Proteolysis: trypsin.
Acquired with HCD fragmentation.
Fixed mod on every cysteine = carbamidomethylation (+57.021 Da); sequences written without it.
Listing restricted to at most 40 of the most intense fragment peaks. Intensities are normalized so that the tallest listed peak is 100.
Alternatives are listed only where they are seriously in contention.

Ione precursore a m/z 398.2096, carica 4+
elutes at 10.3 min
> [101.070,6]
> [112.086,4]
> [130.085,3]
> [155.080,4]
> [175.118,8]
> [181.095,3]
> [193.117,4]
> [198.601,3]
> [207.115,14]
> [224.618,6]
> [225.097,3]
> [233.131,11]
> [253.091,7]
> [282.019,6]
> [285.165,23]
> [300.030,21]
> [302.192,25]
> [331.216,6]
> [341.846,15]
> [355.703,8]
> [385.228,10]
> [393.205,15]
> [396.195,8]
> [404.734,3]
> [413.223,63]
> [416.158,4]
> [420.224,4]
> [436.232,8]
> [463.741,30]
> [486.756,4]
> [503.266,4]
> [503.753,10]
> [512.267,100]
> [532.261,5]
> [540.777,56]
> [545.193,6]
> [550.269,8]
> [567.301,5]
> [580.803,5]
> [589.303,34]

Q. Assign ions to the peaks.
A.
175.118  y1
331.216  y2
355.703  y5^2
420.224  y6^2
463.741  y7^2
512.267  y8^2
341.846  y8^3
540.777  y9^2
589.303  y10^2
393.205  y10^3
285.165  b2
413.223  b3
207.115  b3^2
567.301  b5
503.266  y8-H2O^2
503.753  y8-NH3^2
532.261  y9-NH3^2
396.195  b3-NH3
198.601  b3-NH3^2
550.269  b5-NH3
385.228  a3
155.080  int PG
101.070  immonium Q
112.086  immonium R-NH3

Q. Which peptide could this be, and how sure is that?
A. RQQPGPSEHIERR
Confidence: 0.99
Other contenders: none close